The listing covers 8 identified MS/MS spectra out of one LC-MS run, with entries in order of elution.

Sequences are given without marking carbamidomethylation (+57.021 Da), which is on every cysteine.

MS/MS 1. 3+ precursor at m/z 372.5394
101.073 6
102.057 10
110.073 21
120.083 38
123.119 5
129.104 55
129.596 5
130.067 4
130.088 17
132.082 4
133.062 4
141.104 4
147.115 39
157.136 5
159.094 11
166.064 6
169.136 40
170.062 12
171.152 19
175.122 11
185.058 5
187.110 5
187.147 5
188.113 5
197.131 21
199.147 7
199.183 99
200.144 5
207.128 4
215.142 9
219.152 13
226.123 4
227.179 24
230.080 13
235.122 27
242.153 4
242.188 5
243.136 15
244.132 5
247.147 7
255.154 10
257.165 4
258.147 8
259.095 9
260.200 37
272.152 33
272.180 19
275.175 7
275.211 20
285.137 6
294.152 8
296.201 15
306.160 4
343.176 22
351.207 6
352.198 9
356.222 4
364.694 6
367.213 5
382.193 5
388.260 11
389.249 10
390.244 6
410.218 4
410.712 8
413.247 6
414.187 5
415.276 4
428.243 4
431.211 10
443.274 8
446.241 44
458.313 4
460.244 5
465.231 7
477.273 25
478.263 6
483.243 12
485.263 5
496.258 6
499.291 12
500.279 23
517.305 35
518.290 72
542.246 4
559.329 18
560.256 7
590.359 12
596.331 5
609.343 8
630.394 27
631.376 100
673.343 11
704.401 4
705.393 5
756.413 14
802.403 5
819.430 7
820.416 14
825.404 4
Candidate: PVVFLEHM[Oxidation]K (0.95)
Calculated mass: 1114.5845 Da
Error: +10.6 ppm
Share of listed intensity explained: 28%
Bond coverage: 7 of 8
Specificity: one end was not made by the enzyme
Order taken from the database: P1-V2
Interpreted peaks: {"147.115": "y1", "294.152": "y2", "431.211": "y3", "560.256": "y4", "673.343": "y5", "820.416": "y6", "410.712": "y6^2", "460.244": "y7^2", "197.131": "b2", "296.201": "b3", "443.274": "b4", "129.104": "y1-H2O", "130.088": "y1-NH3", "367.213": "y3-CH4SO", "414.187": "y3-NH3", "496.258": "y4-CH4SO", "542.246": "y4-H2O", "609.343": "y5-CH4SO", "756.413": "y6-CH4SO", "802.403": "y6-H2O", "428.243": "y7-CH4SO^2", "169.136": "a2", "415.276": "a4", "351.207": "prec-CH4SO^3", "102.057": "E immonium", "110.073": "H immonium", "120.083": "F immonium"}

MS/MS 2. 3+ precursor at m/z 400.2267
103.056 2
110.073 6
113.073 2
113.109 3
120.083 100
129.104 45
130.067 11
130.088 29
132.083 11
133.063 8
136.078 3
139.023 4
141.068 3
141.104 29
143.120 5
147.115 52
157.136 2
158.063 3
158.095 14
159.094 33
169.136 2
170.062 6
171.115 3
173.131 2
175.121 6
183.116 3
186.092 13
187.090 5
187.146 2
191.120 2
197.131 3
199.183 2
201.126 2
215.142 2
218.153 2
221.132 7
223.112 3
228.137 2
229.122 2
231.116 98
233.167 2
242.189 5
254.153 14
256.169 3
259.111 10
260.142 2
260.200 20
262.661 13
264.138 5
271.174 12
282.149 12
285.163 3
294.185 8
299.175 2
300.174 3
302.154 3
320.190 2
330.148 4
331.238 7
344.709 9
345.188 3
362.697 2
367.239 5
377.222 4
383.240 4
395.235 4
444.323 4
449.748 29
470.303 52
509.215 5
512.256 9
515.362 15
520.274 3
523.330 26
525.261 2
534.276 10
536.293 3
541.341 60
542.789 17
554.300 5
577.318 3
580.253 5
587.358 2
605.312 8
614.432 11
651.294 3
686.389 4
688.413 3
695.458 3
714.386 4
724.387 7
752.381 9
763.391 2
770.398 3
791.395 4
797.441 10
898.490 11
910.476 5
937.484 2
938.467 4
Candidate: IWTSRPYFK via the M+1 peak (0.99)
Calculated mass: 1196.6342 Da
Share of listed intensity explained: 35%
Bond coverage: 6 of 8
Species: Carnobacterium maltaromaticum
Order taken from the database: S4-R5, P6-Y7
Interpreted peaks: {"147.115": "y1", "294.185": "y2", "554.300": "y4", "797.441": "y6", "898.490": "y7", "449.748": "y7^2", "542.789": "y8^2", "300.174": "b2", "129.104": "y1-H2O", "130.088": "y1-NH3", "536.293": "y4-H2O", "534.276": "y8-NH3^2", "724.387": "b6-NH3", "362.697": "b6-NH3^2", "120.083": "F immonium", "136.078": "Y immonium", "159.094": "W immonium"}

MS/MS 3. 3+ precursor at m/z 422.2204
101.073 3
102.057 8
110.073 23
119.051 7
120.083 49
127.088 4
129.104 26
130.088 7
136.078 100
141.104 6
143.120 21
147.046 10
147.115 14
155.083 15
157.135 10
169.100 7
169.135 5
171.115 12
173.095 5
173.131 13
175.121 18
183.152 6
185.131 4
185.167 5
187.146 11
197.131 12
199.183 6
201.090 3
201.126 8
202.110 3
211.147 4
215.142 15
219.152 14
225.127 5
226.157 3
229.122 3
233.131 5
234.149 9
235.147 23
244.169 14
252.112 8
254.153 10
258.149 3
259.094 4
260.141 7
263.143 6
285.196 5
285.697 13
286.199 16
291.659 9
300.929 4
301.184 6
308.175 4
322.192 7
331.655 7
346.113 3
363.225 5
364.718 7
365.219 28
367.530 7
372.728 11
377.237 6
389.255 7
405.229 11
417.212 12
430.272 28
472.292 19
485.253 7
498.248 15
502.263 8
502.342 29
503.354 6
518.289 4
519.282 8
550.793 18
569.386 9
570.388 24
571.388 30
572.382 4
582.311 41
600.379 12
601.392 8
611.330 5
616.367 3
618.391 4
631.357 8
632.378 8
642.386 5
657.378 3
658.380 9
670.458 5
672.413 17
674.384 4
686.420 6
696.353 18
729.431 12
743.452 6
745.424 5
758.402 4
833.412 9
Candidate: YPGIHNPYFR via the M+1 peak (0.99)
Calculated mass: 1262.6196 Da
Share of listed intensity explained: 31%
Bond coverage: 8 of 9
Species: Carnobacterium maltaromaticum
Order taken from the database: G3-I4
Interpreted peaks: {"175.121": "y1", "322.192": "y2", "485.253": "y3", "582.311": "y4", "291.659": "y4^2", "696.353": "y5", "833.412": "y6", "417.212": "y6^2", "502.263": "y8^2", "550.793": "y9^2", "367.530": "y9^3", "233.131": "a2", "308.175": "int GIH", "405.229": "int PGIH", "110.073": "H immonium", "120.083": "F immonium", "136.078": "Y immonium"}

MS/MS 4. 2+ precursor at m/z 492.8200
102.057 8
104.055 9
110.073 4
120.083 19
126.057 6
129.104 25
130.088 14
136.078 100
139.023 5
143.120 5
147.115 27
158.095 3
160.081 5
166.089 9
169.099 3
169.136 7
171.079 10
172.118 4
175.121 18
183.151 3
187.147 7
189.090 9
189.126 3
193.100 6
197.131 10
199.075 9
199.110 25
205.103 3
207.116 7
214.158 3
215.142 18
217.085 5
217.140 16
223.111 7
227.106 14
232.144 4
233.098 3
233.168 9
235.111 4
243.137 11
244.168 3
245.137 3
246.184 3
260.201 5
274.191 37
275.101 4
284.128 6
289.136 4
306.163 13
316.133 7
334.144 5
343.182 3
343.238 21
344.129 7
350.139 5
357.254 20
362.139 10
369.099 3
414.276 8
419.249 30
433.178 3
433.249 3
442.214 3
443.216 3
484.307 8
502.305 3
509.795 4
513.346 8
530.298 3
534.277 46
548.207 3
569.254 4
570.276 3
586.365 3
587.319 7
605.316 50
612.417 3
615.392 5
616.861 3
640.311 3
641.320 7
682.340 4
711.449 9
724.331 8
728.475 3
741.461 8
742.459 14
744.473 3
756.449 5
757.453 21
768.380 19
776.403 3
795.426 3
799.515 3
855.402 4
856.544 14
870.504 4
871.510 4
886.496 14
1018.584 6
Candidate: KGALLLDVR (0.90)
Calculated mass: 983.6128 Da
Error: +12.9 ppm
Share of listed intensity explained: 12%
Bond coverage: 7 of 8
Species: Carnobacterium maltaromaticum
Specificity: one end was not made by the enzyme
Order taken from the database: L6-D7
Interpreted peaks: {"175.121": "y1", "274.191": "y2", "502.305": "y4", "615.392": "y5", "728.475": "y6", "799.515": "y7", "856.544": "y8", "711.449": "b7", "158.095": "y1-NH3", "169.099": "b2-NH3", "233.168": "b5-H2O^2", "484.307": "prec-NH3^2"}

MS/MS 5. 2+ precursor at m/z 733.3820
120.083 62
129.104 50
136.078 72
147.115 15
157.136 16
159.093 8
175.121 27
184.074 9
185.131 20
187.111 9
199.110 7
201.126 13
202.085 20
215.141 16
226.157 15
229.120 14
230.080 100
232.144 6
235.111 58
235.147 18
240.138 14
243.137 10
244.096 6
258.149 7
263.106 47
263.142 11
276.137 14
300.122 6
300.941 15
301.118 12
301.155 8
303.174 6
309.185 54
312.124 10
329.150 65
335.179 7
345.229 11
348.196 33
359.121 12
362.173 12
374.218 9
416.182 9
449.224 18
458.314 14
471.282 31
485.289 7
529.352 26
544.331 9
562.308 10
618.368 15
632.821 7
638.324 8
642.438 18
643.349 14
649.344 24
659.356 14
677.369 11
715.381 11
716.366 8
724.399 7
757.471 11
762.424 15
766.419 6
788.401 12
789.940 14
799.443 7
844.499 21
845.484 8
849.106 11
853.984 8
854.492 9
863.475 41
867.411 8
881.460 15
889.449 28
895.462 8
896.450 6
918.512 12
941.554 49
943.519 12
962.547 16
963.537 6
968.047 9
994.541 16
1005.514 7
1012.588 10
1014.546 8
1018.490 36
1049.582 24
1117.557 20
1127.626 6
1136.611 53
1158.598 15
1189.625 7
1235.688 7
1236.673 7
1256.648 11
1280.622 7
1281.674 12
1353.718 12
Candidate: NDVSSVTLSINGMK via the M+1 peak (0.99)
Calculated mass: 1463.7290 Da
Share of listed intensity explained: 28%
Bond coverage: 11 of 13
Species: Carnobacterium maltaromaticum
Order taken from the database: N1-D2, G12-M13
Interpreted peaks: {"147.115": "y1", "335.179": "y3", "449.224": "y4", "562.308": "y5", "649.344": "y6", "762.424": "y7", "863.475": "y8", "962.547": "y9", "1049.582": "y10", "1136.611": "y11", "1235.688": "y12", "230.080": "b2", "329.150": "b3", "416.182": "b4", "129.104": "y1-H2O", "312.124": "b3-NH3", "202.085": "a2", "301.155": "a3"}

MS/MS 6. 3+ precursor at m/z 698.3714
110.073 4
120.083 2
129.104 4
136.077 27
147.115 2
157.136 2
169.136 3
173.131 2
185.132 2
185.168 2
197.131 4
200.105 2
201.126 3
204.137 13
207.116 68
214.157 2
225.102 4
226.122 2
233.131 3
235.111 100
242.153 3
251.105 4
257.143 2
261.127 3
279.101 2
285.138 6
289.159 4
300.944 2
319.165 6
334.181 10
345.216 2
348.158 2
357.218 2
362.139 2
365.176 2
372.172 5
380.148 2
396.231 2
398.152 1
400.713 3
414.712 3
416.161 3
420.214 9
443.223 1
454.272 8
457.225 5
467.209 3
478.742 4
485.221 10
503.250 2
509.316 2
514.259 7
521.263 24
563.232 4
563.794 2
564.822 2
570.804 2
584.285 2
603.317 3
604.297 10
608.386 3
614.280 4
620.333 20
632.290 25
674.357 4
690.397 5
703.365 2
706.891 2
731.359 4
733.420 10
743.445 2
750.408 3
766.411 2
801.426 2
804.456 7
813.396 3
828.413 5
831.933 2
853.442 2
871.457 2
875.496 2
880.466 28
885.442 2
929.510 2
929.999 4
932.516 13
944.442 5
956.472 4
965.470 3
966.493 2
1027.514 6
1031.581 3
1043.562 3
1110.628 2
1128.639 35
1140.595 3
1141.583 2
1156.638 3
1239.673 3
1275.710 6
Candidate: AYVPYSHFPVGAALVTTDGK (0.99)
Calculated mass: 2092.0629 Da
Error: +14.0 ppm
Share of listed intensity explained: 76%
Bond coverage: 18 of 19
Species: Carnobacterium maltaromaticum
Specificity: one end was not made by the enzyme
Order taken from the database: A1-Y2
Interpreted peaks: {"147.115": "y1", "204.137": "y2", "319.165": "y3", "420.214": "y4", "521.263": "y5", "620.333": "y6", "733.420": "y7", "804.456": "y8", "875.496": "y9", "932.516": "y10", "1031.581": "y11", "1128.639": "y12", "564.822": "y12^2", "1275.710": "y13", "706.891": "y14^2", "750.408": "y15^2", "831.933": "y16^2", "880.466": "y17^2", "929.999": "y18^2", "235.111": "b2", "334.181": "b3", "965.470": "b8", "129.104": "y1-H2O", "503.250": "y5-H2O", "1110.628": "y12-H2O", "871.457": "y17-H2O^2", "207.116": "a2", "157.136": "int AL-CO", "169.136": "int VP-CO", "173.131": "int VT-CO", "185.132": "int AL", "197.131": "int VP", "200.105": "int GAA", "201.126": "int VT", "225.102": "int SH", "233.131": "int PY-CO", "251.105": "int YS", "257.143": "int HF-CO", "261.127": "int PY", "285.138": "int HF", "348.158": "int PYS", "372.172": "int SHF", "396.231": "int PVGAA", "485.221": "int PYSH", "509.316": "int PVGAAL", "632.290": "int PYSHF", "110.073": "H immonium", "120.083": "F immonium", "136.077": "Y immonium"}

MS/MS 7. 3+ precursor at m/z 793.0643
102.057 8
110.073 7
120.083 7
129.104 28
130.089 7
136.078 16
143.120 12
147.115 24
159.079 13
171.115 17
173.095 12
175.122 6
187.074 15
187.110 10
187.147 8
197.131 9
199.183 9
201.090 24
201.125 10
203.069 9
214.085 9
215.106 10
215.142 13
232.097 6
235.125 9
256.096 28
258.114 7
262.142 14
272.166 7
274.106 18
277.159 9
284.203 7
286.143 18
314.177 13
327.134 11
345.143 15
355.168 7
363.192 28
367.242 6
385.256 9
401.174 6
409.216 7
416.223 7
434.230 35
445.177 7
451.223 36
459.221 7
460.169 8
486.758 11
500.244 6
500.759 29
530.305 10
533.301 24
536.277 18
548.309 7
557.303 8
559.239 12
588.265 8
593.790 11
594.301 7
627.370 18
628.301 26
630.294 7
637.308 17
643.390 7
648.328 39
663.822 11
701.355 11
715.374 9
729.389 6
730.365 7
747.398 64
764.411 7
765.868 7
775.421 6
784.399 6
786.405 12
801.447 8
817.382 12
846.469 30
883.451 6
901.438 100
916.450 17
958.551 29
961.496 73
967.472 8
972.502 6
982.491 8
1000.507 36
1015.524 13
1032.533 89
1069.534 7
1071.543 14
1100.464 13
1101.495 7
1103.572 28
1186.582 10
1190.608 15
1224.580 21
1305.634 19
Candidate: AELKDASADVADSAADVVDVATDK via the M+1 peak (0.99)
Calculated mass: 2375.1340 Da
Share of listed intensity explained: 71%
Bond coverage: 20 of 23
Species: Carnobacterium maltaromaticum
Order taken from the database: A1-E2, K4-D5, A6-S7
Interpreted peaks: {"147.115": "y1", "262.142": "y2", "363.192": "y3", "434.230": "y4", "533.301": "y5", "648.328": "y6", "747.398": "y7", "846.469": "y8", "961.496": "y9", "1032.533": "y10", "1103.572": "y11", "1190.608": "y12", "1305.634": "y13", "201.090": "b2", "314.177": "b3", "557.303": "b5", "715.374": "b7", "786.405": "b8", "901.438": "b9", "451.223": "b9^2", "1000.507": "b10", "500.759": "b10^2", "1071.543": "b11", "536.277": "b11^2", "1186.582": "b12", "593.790": "b12^2", "637.308": "b13^2", "129.104": "y1-H2O", "130.089": "y1-NH3", "416.223": "y4-H2O", "729.389": "y7-H2O", "730.365": "y7-NH3", "982.491": "b10-H2O", "628.301": "b13-H2O^2", "663.822": "b14-H2O^2", "173.095": "a2", "143.120": "int VA-CO", "159.079": "int AS", "171.115": "int VA", "187.074": "int DA", "187.110": "int DV-CO", "203.069": "int DS", "215.106": "int DV", "256.096": "int DAS-H2O", "258.114": "int AAD", "272.166": "int VAT", "274.106": "int DAS", "286.143": "int ADV", "345.143": "int DASA", "401.174": "int DVAD", "102.057": "E immonium"}

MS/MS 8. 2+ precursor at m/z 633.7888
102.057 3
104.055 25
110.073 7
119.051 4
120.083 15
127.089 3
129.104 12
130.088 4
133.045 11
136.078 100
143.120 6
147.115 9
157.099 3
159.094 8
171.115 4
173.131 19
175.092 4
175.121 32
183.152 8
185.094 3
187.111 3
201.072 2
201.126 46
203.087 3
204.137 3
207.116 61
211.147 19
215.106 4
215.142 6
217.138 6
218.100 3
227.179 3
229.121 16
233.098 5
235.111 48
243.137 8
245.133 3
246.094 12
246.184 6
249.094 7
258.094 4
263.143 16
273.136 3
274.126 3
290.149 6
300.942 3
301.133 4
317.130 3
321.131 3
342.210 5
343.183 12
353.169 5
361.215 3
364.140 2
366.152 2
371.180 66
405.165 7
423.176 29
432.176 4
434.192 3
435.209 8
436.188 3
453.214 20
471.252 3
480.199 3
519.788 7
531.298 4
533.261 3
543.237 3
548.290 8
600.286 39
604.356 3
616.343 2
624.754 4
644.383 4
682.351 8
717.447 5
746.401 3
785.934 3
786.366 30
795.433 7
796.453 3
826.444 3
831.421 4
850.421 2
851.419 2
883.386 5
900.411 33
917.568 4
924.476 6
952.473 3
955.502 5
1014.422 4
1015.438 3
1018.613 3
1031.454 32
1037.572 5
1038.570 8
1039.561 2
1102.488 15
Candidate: YAMNWFYDR via the M+1 peak (0.99)
Calculated mass: 1264.5335 Da
Share of listed intensity explained: 50%
Bond coverage: 8 of 8
Species: Carnobacterium maltaromaticum
Order taken from the database: none
Interpreted peaks: {"175.121": "y1", "290.149": "y2", "453.214": "y3", "600.286": "y4", "786.366": "y5", "900.411": "y6", "1031.454": "y7", "1102.488": "y8", "235.111": "b2", "366.152": "b3", "480.199": "b4", "435.209": "y3-H2O", "436.188": "y3-NH3", "883.386": "y6-NH3", "1014.422": "y7-NH3", "543.237": "y8-NH3^2", "207.116": "a2", "175.092": "int AM-CO", "203.087": "int AM", "218.100": "int MN-CO", "246.094": "int MN", "273.136": "int NW-CO", "301.133": "int NW", "317.130": "int AMN", "432.176": "int MNW", "104.055": "M immonium", "120.083": "F immonium", "136.078": "Y immonium", "159.094": "W immonium"}

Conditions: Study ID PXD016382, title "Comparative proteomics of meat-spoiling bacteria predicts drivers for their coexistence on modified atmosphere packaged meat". Sample conditions: material: bacterial cells; medium: meat simulation medium; time: exponential growth phase. The peptides come from proteins digested with trypsin. Which instrument and fragmentation? Q Exactive HF-X and HCD.